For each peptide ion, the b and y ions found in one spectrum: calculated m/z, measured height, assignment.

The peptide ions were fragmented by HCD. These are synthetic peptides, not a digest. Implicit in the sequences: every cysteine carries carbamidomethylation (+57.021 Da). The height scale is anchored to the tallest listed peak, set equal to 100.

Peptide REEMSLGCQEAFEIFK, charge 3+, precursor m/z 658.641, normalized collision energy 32
147.113 53 y1
286.151 10 b2
294.181 48 y2
317.137 4 b5 2+
373.679 4 b6 2+
402.189 16 b7 2+
407.265 24 y3
415.194 19 b3
536.308 33 y4
546.234 30 b4
610.755 17 b10 2+
633.266 96 b5
683.376 42 y5
746.350 71 b6
754.413 64 y6
803.372 100 b7
883.456 53 y7
963.402 27 b8
1011.515 24 y8
1091.461 8 b9
1171.545 6 y9
1228.567 11 y10
1291.541 4 b11

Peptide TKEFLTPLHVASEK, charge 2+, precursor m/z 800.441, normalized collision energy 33
147.113 9 y1
230.150 59 b2
276.155 5 y2
359.193 52 b3
363.187 15 y3
434.225 27 y4
440.748 4 y8 2+
506.261 17 b4
533.293 17 y5
534.298 5 b9 2+
583.832 2 b10 2+
619.345 23 b5
619.351 23 b11 2+
621.348 2 y11 2+
662.867 1 b12 2+
670.352 28 y6
685.869 6 y12 2+
720.393 17 b6
727.388 2 b13 2+
749.917 9 y13 2+
783.436 6 y7
880.489 100 y8
930.529 3 b8
981.536 66 y9
1067.588 4 b9
1094.620 32 y10
1166.657 5 b10
1237.694 3 b11
1241.689 35 y11
1324.726 2 b12
1370.731 38 y12
1453.769 2 b13

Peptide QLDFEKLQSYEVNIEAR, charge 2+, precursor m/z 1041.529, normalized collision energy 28
175.119 11 y1
242.150 10 b2
246.156 29 y2
357.177 21 b3
375.199 19 y3
488.283 8 y4
504.245 8 b4
602.326 25 y5
633.288 20 b5
701.394 24 y6
725.388 18 y12 2+
761.383 10 b6
789.910 13 y13 2+
830.437 24 y7
863.444 23 y14 2+
874.467 31 b7
920.957 21 y15 2+
977.499 8 y16 2+
993.500 34 y8
1002.525 15 b8
1080.532 83 y9
1089.557 4 b9
1208.591 100 y10
1321.675 88 y11
1449.770 42 y12
1578.812 17 y13
1725.881 9 y14
1840.908 8 y15

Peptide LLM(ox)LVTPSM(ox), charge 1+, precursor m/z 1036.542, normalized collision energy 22
166.053 1 y1
253.085 1 y2
350.138 38 y3
374.211 8 b3
451.186 56 y4
487.295 13 b4
550.254 6 y5
586.363 32 b5
663.338 5 y6
687.411 100 b6
784.464 2 b7
810.374 4 y7
871.496 4 b8

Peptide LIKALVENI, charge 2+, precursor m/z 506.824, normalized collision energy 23
132.102 35 y1
227.175 35 b2
246.145 58 y2
355.270 4 b3
375.187 22 y3
384.255 10 b7 2+
426.307 8 b4
441.276 24 b8 2+
474.256 16 y4
539.392 33 b5
638.460 45 b6
658.377 6 y6
767.503 64 b7
786.472 100 y7
881.545 57 b8
899.556 14 y8

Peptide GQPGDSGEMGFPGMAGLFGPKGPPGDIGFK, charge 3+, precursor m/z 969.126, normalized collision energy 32
147.113 14 y1
186.087 31 b2
283.140 2 b3
294.181 14 y2
351.203 27 y3
464.287 57 y4
508.282 1 y10 2+
542.221 2 b6
556.809 6 y11 2+
579.314 2 y5
585.319 8 y12 2+
599.242 4 b7
636.335 3 y6
658.854 7 y13 2+
715.396 4 y14 2+
728.285 2 b8
733.388 8 y7
743.906 6 y15 2+
779.425 8 y16 2+
830.441 22 y8
844.945 2 y17 2+
859.325 2 b9
873.456 6 y18 2+
887.462 24 y9
921.982 100 y19 2+
995.516 14 y20 2+
1015.557 4 y10
1024.027 26 y21 2+
1063.415 3 b11
1089.547 19 y22 2+
1112.610 11 y11
1154.069 3 y23 2+
1169.631 18 y12
1182.579 6 y24 2+
1226.095 7 y25 2+
1283.609 3 y26 2+
1312.120 2 y27 2+
1316.700 10 y13
1360.646 9 y28 2+
1429.784 2 y14
1486.805 7 y15
1557.842 4 y16
1745.904 2 y18
1842.957 5 y19

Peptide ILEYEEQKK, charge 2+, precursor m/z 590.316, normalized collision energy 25
147.113 10 y1
227.175 89 b2
275.208 5 y2
331.179 1 y5 2+
356.218 24 b3
403.266 7 y3
412.711 3 y6 2+
477.232 51 y7 2+
519.281 3 b4
532.309 10 y4
533.774 89 y8 2+
648.324 3 b5
661.352 17 y5
777.367 2 b6
824.415 46 y6
905.425 2 b7
953.457 100 y7
1033.520 2 b8
1066.542 16 y8

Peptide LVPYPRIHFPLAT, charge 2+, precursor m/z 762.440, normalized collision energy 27
120.066 1 y1
191.103 1 y2
213.160 15 b2
304.187 1 y3
310.213 1 b3
401.239 23 y4
473.276 1 b4
488.790 1 b8 2+
526.306 5 y9 2+
548.308 7 y5
562.324 3 b9 2+
607.838 1 y10 2+
610.851 3 b10 2+
656.364 100 y11 2+
667.393 6 b11 2+
685.367 1 y6
702.911 8 b12 2+
705.898 4 y12 2+
726.430 1 b6
839.514 1 b7
954.552 1 y8
976.573 5 b8
1051.605 12 y9
1123.641 15 b9
1214.668 2 y10
1311.721 26 y11

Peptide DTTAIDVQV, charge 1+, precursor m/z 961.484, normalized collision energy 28
217.082 5 b2
246.145 25 y2
318.130 17 b3
345.213 12 y3
389.167 100 b4
460.240 6 y4
502.251 53 b5
573.324 5 y5
617.278 61 b6
716.346 34 b7
844.405 6 b8

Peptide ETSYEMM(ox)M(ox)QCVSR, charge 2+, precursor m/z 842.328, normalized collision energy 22
175.119 27 y1
262.151 100 y2
361.219 25 y3
521.250 74 y4
602.235 34 y9 2+
649.309 62 y5
683.767 43 y10 2+
727.283 96 y11 2+
1074.420 63 y8
1203.463 62 y9

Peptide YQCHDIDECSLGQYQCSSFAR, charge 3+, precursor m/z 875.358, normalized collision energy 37
175.119 76 y1
292.129 45 b2
452.160 12 b3
567.289 41 y5
704.246 45 b5
727.319 95 y6
817.330 40 b6
855.378 56 y7
932.357 54 b7
1018.428 100 y17 2+
1018.441 100 y8
1061.399 41 b8
1146.500 13 y9
1203.521 82 y10

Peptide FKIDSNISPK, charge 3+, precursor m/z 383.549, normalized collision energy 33
122.586 1 y2 2+
147.113 36 y1
166.102 1 y3 2+
222.644 1 y4 2+
244.166 100 y2
252.644 2 b4 2+
276.171 18 b2
296.160 2 b5 2+
331.198 75 y3
353.182 2 b6 2+
389.255 9 b3
444.282 12 y4
501.285 1 y9 2+
504.282 9 b4
591.314 6 b5
645.357 2 y6
705.357 7 b6
760.384 4 y7
818.441 1 b7
873.468 1 y8

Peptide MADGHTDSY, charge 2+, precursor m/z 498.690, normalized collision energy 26
182.081 25 y1
203.085 36 b2
269.113 14 y2
728.267 10 b7
794.295 85 y7
865.332 100 y8